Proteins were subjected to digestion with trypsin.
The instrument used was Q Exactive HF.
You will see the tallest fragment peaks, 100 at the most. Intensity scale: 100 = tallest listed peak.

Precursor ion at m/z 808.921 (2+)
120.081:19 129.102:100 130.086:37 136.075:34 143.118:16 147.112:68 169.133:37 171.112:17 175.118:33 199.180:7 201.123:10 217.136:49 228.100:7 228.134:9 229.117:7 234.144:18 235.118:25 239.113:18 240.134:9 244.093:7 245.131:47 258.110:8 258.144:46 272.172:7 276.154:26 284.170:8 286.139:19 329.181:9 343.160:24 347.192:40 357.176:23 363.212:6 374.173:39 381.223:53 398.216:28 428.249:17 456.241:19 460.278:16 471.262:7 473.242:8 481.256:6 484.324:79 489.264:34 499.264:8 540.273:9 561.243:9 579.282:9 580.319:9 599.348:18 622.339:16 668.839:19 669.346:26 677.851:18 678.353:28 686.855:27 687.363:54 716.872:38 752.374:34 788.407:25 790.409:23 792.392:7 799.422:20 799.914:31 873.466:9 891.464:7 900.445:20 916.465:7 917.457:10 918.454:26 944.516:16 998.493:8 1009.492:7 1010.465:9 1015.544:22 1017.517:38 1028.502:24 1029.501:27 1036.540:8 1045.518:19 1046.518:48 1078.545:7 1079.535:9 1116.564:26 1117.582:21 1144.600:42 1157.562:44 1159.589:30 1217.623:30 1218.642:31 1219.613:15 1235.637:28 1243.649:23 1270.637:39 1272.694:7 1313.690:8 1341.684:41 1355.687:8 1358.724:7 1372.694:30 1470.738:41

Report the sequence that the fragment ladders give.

In neutral form, the 2+ precursor at m/z 808.921 has a mass of 1615.827 Da.

y ladder, read from the C-terminal end, beginning with water plus a proton (19.018):
y1 147.112: +128.094 = K
y2 276.154: +129.042 = E
y3 347.192: +71.038 = A
y4 460.278: +113.086 = L/I
y ion 873.466: +413.188 = a gap (residues unknown)
y ion 944.516: +71.050 = A
y ion 1015.544: +71.028 = A
y ion 1144.600: +129.056 = E
y ion 1243.649: +99.049 = V
y ion 1372.694: +129.045 = E
From the final y ion to the full peptide (MH+): 244.14 = a gap that may be F + P, or L/I + M (this step gives no order)

Take a proton (1.007) as the start and read the b series from the N-terminus:
b2 245.131: +244.124 = a gap that may be F + P, or L/I + M (this step gives no order)
b3 374.173: +129.042 = E
b4 473.242: +99.069 = V
b ion 900.445: +427.203 = a gap (residues unknown)
b ion 1028.502: +128.057 = Q
b ion 1157.562: +129.060 = E
b ion 1270.637: +113.075 = L/I
b ion 1341.684: +71.047 = A
b ion 1470.738: +129.054 = E
Gap from the last b ion to MH+ - H2O: 128.09 = K

The complement of y 873.466 lies 156.07 from b 900.445: R

Partial sequence: [244.124 Da]EVEAARQELAEK. L stands for leucine or isoleucine, which have the same mass.

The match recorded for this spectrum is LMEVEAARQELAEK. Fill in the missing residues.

The gap of 244.124 is LM, calculated 244.125.
Calculated mass 1615.824 Da; observed 1615.827 Da.

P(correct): 99%
Annotation:
147.112  y_1+
276.154  y_2+
347.192  y_3+
460.278  y_4+
873.466  y_7+
944.516  y_8+
1015.544  y_9+
1144.600  y_10+
1243.649  y_11+
622.339  y_11++
1372.694  y_12+
686.855  y_12++
752.374  y_13++
245.131  b_2+
374.173  b_3+
473.242  b_4+
900.445  b_8+
1028.502  b_9+
1157.562  b_10+
579.282  b_10++
1270.637  b_11+
1341.684  b_12+
1470.738  b_13+
129.102  y_1-H2O+
130.086  y_1-NH3+
258.144  y_2-H2O+
329.181  y_3-H2O+
1355.687  y_12-NH3+
677.851  y_12-H2O++
678.353  y_12-NH3++
217.136  a_2+
1313.690  a_12+
799.914  precursor-H2O++
1029.501  b_9+ M+1
Looks chimeric with: VAGDLIQETPTPSASK, charge 2, m/z 807.42; its peaks: b_2+ 171.112, b_3+ 228.134, y_2+ 234.144, b_4+ 343.160, b_5+ 456.241, y_5+ 489.264, y_7+ 687.363, y_8+ 788.407, y_9+ 917.457, y_10+ 1045.518